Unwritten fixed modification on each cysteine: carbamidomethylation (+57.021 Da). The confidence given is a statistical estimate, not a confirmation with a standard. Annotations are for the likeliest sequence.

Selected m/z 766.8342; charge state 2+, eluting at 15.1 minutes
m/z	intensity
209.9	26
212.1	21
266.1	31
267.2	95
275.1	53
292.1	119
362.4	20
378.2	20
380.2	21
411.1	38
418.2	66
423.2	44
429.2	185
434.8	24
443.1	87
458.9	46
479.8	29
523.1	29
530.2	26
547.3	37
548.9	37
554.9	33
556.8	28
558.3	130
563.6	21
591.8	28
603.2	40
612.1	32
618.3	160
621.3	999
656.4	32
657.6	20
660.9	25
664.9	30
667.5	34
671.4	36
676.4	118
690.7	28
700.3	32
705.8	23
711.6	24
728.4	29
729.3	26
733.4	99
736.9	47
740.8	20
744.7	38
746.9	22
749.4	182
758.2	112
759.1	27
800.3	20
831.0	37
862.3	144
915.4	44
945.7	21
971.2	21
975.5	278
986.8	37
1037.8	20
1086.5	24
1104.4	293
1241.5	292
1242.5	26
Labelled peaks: 621.3 [y11 2+] | 1104.4 [y10] | 1241.5 [y11] | 975.5 [y9] | 429.2 [b3] | 618.3 [y6] | 862.3 [y8] | 558.3 [b4] | 292.1 [b2] | 676.4 [y12-H2O 2+] | 758.2 [precursor-H2O 2+] | 733.4 [y7] | 418.2 [y4] | 275.1 [b2-NH3] | 915.4 [b7] | 547.3 [y5] | 671.4 [b5] | 1242.5 [y11 iso1] | 1086.5 [y10-H2O] | 800.3 [b6]
Interpretation: YQHELEDAEGRAD
How sure: 99%
Next best: none close
Mods: none
Monoisotopic mass: 1531.6539 Da
Bonds covered: 8 of 12
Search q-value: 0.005
Peptide ends: one end was not made by the enzyme
Order not shown by the fragments: Y1-Q2, G10-D13

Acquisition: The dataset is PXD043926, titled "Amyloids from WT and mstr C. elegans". Sample from Caenorhabditis elegans. Conditions of this sample: strain: N2; genotype: wild type; material: whole worms; time: young adult; extract: amyloid enrichment (water-recovered, NaCl-precipitated insoluble fraction). The protein sample was treated with trypsin for digestion. Instrument: Orbitrap Fusion Lumos; fragmentation: HCD. Expect fragment mass errors of up to 0.5 m/z.